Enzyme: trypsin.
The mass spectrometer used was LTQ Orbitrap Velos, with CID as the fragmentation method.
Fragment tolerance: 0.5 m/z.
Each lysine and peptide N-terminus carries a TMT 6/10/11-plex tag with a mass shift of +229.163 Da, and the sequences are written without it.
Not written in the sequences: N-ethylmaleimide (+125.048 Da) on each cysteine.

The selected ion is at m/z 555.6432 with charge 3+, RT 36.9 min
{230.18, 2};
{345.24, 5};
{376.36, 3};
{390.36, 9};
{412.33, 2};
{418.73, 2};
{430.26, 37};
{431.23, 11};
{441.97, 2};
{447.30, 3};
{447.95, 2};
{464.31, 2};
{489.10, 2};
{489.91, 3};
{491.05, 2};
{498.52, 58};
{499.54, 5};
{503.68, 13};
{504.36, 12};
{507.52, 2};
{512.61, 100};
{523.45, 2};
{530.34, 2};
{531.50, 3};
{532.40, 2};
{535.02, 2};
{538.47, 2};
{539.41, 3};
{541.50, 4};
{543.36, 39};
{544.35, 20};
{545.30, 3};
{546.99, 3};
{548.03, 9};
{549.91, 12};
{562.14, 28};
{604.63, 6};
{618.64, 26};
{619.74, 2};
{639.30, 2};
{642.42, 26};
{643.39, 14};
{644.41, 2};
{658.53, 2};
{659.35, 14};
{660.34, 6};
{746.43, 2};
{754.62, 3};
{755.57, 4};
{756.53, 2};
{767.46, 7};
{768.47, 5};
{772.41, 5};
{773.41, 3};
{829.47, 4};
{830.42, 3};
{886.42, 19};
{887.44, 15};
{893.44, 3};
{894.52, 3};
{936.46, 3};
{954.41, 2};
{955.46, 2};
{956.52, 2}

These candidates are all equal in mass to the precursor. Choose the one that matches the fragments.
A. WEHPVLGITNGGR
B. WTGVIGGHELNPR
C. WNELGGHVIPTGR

C, which is WNELGGHVIPTGR. Matched b and y ion counts: 4 for A, 1 for B and 16 for C.

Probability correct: 99%
Identified fragments: y4 (430.26); y5 (543.36); y6 (642.42); y7²⁺ (390.36); y9 (893.44); y9²⁺ (447.30); b2 (530.34); b3 (659.35); b4 (772.41); b5 (829.47); b6 (886.42); b7²⁺ (512.61); b8²⁺ (562.14); b9²⁺ (618.64); prec-H2O³⁺ (549.91); y4 isotope (431.23); y6 isotope (643.39); b3 isotope (660.34); b4 isotope (773.41); b5 isotope (830.42)